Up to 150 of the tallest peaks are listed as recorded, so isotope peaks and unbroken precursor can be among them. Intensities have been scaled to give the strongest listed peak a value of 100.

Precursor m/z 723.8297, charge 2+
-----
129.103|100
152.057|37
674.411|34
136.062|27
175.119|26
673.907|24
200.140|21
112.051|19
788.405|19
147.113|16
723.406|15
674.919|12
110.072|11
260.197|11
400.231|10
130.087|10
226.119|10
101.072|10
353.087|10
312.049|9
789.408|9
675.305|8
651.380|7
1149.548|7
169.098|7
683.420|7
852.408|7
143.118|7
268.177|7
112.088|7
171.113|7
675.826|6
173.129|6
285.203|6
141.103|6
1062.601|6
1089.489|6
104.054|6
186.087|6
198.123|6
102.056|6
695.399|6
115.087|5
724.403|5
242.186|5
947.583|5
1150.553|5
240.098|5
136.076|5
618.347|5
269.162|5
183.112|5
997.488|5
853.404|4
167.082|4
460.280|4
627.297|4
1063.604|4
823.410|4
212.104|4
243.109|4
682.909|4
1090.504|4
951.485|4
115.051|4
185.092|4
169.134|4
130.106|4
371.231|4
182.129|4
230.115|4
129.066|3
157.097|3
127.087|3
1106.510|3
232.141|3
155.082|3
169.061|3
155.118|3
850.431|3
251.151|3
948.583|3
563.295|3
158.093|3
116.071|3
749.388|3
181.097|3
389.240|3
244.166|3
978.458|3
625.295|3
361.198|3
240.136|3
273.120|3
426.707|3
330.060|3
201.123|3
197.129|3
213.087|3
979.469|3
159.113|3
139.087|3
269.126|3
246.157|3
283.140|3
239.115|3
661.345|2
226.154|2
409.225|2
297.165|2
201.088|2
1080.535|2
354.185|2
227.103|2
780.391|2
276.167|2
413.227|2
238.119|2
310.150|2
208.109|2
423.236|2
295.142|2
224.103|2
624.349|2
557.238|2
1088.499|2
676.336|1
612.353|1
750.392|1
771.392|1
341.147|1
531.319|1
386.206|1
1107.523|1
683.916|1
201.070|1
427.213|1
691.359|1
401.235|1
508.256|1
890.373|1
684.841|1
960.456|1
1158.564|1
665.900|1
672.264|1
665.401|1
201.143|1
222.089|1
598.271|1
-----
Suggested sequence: AKS[Phospho]ETTMSAAELK - 95%
Modified residues: phosphorylation on S3
Molecular formula: C56H100N15O25PS
Calculated mass: 1445.6473 Da
Explained intensity: 28%
Cleavages seen: 11 of 12
Organism: Neurospora crassa
Peaks accounted for:
147.113  y1 +K
260.197  y2 +L
389.240  y3 +E
460.280  y4 +A
531.319  y5 +A
618.347  y6 +S
749.388  y7 +M
850.431  y8 +T
951.485  y9 +T
1080.535  y10 +E
200.140  b2 +AK
129.103  y1-H2O
130.087  y1-NH3
242.186  y2-H2O
371.231  y3-H2O
1149.548  y11-H3PO4
182.129  b2-H2O
183.112  b2-NH3
269.162  b3-H3PO4
960.456  b10-H3PO4
1089.489  b11-H3PO4
102.056  imm E
104.054  imm M
130.106  y1-H2O isotope
750.392  y7 isotope
1150.553  y11-H3PO4 isotope

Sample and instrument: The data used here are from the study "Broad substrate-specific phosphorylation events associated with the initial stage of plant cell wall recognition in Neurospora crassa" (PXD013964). Origin (species): Neurospora crassa. The sample: strain: FGSC 2489; genotype: wild type; medium: Vogel's salts, pre-grown on 2% sucrose; treatment: D-xylose; dose: 2 mM; time: 2 minute; extract: IMAC phosphopeptide enrichment. The digestion used trypsin. Spectra were acquired on Q Exactive.